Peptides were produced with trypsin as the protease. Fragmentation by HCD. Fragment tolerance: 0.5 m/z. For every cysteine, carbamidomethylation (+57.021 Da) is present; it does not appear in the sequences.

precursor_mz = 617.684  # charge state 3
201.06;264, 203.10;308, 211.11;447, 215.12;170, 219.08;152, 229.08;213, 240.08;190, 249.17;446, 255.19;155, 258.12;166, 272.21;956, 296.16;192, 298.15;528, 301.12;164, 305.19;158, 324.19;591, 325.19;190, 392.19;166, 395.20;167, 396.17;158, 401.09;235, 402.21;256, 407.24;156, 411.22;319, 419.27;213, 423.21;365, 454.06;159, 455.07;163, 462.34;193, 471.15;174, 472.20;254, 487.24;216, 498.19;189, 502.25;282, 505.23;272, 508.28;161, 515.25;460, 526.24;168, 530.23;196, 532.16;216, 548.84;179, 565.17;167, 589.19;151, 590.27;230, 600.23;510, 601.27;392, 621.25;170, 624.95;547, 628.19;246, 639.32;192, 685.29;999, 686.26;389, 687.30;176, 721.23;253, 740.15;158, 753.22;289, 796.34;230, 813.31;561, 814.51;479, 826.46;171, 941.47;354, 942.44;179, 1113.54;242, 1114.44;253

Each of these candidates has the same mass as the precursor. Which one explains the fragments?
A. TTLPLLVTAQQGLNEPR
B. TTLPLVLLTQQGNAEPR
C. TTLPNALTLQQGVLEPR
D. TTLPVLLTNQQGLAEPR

A
Matches among the b and y ions: 15 for A, 8 for B, 5 for C and 7 for D.

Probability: 99%
Fragment assignments: 201.06 y3++; 203.10 b2+; 255.19 y2-NH3+; 258.12 y4++; 272.21 y2+; 298.15 b3-H2O+; 395.20 b4-H2O+; 401.09 y3+; 407.24 y7++; 411.22 b8-H2O++; 462.34 y8-H2O++; 471.15 y8++; 508.28 b5-H2O+; 515.25 y4+; 526.24 b5+; 628.19 y5+; 639.32 b6+; 685.29 y6+; 686.26 y6+ M+1; 796.34 y7-NH3+; 813.31 y7+; 941.47 y8+; 942.44 y8+ M+1; 1113.54 y10+